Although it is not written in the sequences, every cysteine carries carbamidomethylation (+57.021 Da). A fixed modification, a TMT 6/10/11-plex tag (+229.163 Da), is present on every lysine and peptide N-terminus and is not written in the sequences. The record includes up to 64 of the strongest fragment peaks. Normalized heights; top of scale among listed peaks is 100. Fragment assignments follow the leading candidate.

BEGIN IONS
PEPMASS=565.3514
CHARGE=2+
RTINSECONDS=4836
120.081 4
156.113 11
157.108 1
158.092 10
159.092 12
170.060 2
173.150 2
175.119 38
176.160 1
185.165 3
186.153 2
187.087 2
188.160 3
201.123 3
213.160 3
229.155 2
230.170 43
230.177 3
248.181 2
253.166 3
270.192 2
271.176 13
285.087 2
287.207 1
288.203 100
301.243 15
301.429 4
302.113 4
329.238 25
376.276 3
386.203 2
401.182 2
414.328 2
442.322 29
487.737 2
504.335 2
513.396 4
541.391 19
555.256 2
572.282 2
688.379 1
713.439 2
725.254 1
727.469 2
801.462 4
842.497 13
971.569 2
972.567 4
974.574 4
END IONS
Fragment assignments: 175.119 (y1 +R) | 288.203 (y2 +L) | 688.379 (y5 +VWD) | 801.462 (y6 +L) | 329.238 (b1 +V) | 442.322 (b2 +L) | 541.391 (b3 +V) | 727.469 (b4 +W) | 842.497 (b5 +D) | 157.108 (y1-H2O) | 158.092 (y1-NH3) | 270.192 (y2-H2O) | 271.176 (y2-NH3) | 386.203 (y3-NH3) | 572.282 (y4-NH3) | 301.243 (a1) | 414.328 (a2) | 513.396 (a3) | 185.165 (int(LV-CO)) | 213.160 (int(LV)) | 302.113 (int(WD)) | 401.182 (int(VWD)) | 159.092 (W immonium) | 230.170 (intact tag)
Putative peptide: VLVWDLR
Reliability: 0.99
Mods: only the fixed ones; Calculated mass: 1128.6858 Da; Intensity explained: 83%; Organism: Mus musculus; Neutral mass: 1128.688 Da; Stretches of unproven order: none

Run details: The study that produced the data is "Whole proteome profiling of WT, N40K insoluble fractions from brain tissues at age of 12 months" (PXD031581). Sample from Mus musculus. Conditions of this sample: run type: fraction series; material: hippocampus; time: 12 months of age; extract: RIPA-insoluble fraction (8 M urea, 2% SDS); tmt mix: wild type and N40K transgenic; fraction: 33. The protein sample was treated with trypsin for digestion. The measurements used Q Exactive HF as the mass spectrometer and HCD for fragmentation.